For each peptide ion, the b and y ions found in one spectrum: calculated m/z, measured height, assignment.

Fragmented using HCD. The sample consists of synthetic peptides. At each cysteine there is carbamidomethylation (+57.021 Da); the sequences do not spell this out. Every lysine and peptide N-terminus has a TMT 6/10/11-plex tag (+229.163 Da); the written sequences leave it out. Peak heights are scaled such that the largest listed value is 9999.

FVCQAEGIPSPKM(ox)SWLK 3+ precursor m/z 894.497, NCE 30
376.276 4523 <y1>
377.239 2142 <b1>
476.307 1904 <b2>
489.360 1190 <y2>
636.338 1190 <b3>
675.439 952 <y3>
682.412 3808 <y7++>
762.471 1428 <y4>
764.396 1904 <b4>
774.455 9999 <y9++>
835.433 1666 <b5>
859.507 1904 <y11++>
886.992 1190 <b12++>
909.507 714 <y5>
924.029 952 <y12++>
959.547 1190 <y13++>
960.510 476 <b13++>
964.476 2619 <b6>
1021.497 5712 <b7>
1023.577 714 <y14++>
1097.065 714 <b15++>
1103.592 1904 <y15++>
1134.582 8334 <b8>
1153.126 952 <y16++>
1153.608 2380 <b16++>
1318.666 1190 <b10>
1363.817 476 <y7>
1547.902 1428 <y9>

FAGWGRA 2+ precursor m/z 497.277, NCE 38
246.156 600 <y2>
303.178 900 <y3>
377.239 4399 <b1>
448.276 3701 <b2>
452.753 2400 <b6++>
489.257 600 <y4>
505.297 9999 <b3>
546.278 3701 <y5>
617.315 3798 <y6>
691.377 3501 <b4>
748.398 3701 <b5>

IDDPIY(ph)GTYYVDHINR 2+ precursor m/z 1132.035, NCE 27
175.119 500 <y1>
289.162 300 <y2>
343.254 3601 <b1>
402.246 200 <y3>
458.281 2400 <b2>
539.305 4599 <y4>
573.308 9999 <b3>
654.332 400 <y5>
753.400 300 <y6>
783.445 400 <b5>
916.464 300 <y7>
987.958 200 <b14++>
1026.475 300 <b6>
1079.527 200 <y8>
1237.596 300 <y10>
1480.626 300 <y11>
1510.670 200 <b10>
1690.762 2800 <y13>
1724.766 1100 <b12>
1805.789 600 <y14>

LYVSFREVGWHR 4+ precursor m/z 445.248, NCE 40
156.593 900 <y2++>
175.119 5800 <y1>
312.178 3401 <y2>
343.254 9999 <b1>
498.297 1100 <b6++>
506.318 6201 <b2>
543.783 500 <y8++>
555.279 1800 <y4>
562.819 800 <b7++>
587.299 2400 <y9++>
605.386 900 <b3>
612.353 200 <b8++>
636.833 400 <y10++>
640.864 400 <b9++>
654.347 1000 <y5>
692.418 600 <b4>
718.365 100 <y11++>
783.390 1000 <y6>
839.486 300 <b5>
939.491 200 <y7>

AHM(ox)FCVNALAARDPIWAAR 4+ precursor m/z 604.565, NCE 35
175.119 3440 <y1>
219.637 2151 <b2++>
246.156 215 <y2>
293.154 4731 <b3++>
301.207 1290 <b1>
317.193 430 <y3>
366.689 1720 <b4++>
438.266 5268 <b2>
446.704 1290 <b5++>
496.238 323 <b6++>
503.272 1075 <y4>
528.291 538 <y9++>
553.260 645 <b7++>
563.809 1936 <y10++>
585.302 1398 <b3>
616.357 430 <y5>
620.352 2688 <y11++>
655.870 3010 <y12++>
712.891 6020 <y13++>
713.409 9999 <y6>
762.426 3764 <y14++>
828.436 1183 <y7>
842.441 3547 <y15++>
915.975 1720 <y16++>

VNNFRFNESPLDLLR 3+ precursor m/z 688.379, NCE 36
175.119 5000 <y1>
288.203 400 <y2>
329.239 1100 <b1>
363.729 400 <y6++>
401.287 7001 <y3>
430.751 1200 <b5++>
443.282 700 <b2>
504.285 100 <b6++>
516.314 600 <y4>
557.324 1800 <b3>
561.306 400 <b7++>
625.828 1700 <b8++>
629.398 400 <y5>
669.344 2500 <b9++>
680.373 200 <y11++>
704.393 800 <b4>
717.870 200 <b10++>
726.451 2199 <y6>
753.907 200 <y12++>
774.412 600 <b11++>
810.928 200 <y13++>
813.483 1800 <y7>
831.925 9999 <b12++>
867.950 800 <y14++>
888.468 1400 <b13++>
942.525 500 <y8>
945.010 700 <b14++>
1056.568 500 <y9>
1203.637 600 <y10>

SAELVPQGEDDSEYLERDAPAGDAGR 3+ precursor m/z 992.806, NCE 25
175.119 581 <y1>
303.178 9999 <y3>
317.202 581 <b1>
388.239 581 <b2>
493.244 1744 <y10++>
517.282 1860 <b3>
630.366 2907 <b4>
643.316 930 <y7>
695.839 1860 <y13++>
714.353 5580 <y8>
729.434 9652 <b5>
803.876 6044 <y15++>
829.380 581 <y9>
861.390 4533 <y16++>
918.903 1047 <y17++>
1011.935 698 <y19++>
1074.518 581 <b17++>
1124.491 7792 <y21++>
1132.032 7558 <b18++>
1140.610 581 <b9>
1167.550 1163 <b19++>
1174.025 1279 <y22++>
1230.567 1628 <y23++>
1255.637 1279 <b10>
1280.106 465 <b22++>
1295.089 465 <y24++>
1330.607 581 <y25++>
1337.620 8954 <b23++>
1370.664 1976 <b11>
1401.649 581 <b25++>